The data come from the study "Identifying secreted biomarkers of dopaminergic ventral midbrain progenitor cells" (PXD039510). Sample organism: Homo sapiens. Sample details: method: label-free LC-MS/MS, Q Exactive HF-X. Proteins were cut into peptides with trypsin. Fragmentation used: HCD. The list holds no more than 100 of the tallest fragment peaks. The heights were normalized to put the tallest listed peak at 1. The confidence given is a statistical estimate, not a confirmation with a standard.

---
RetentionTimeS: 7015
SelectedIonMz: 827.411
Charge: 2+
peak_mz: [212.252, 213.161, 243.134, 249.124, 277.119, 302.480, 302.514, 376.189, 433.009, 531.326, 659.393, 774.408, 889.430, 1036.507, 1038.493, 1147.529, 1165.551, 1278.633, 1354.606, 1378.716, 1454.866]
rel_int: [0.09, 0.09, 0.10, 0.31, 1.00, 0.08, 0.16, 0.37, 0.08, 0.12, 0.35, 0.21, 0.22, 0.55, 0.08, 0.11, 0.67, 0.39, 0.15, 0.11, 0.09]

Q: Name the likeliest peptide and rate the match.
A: FEVIEFDDGAGSVLR, very high, 99%

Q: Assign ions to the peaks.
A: 213.161 internal VI, 243.134 internal IE, 249.124 a2, 277.119 b2, 376.189 b3, 531.326 y5, 774.408 y8, 889.430 y9, 1036.507 y10, 1147.529 y11-H2O, 1165.551 y11, 1278.633 y12

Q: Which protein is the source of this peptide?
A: Receptor-type tyrosine-protein phosphatase F (PTPRF, P10586), residues 78 to 92.

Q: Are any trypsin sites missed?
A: There are none.

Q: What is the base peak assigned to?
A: That peak, m/z 277.119, is b2: the first 2 residues (FE), charge 1+.

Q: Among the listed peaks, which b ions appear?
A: b2 and b3.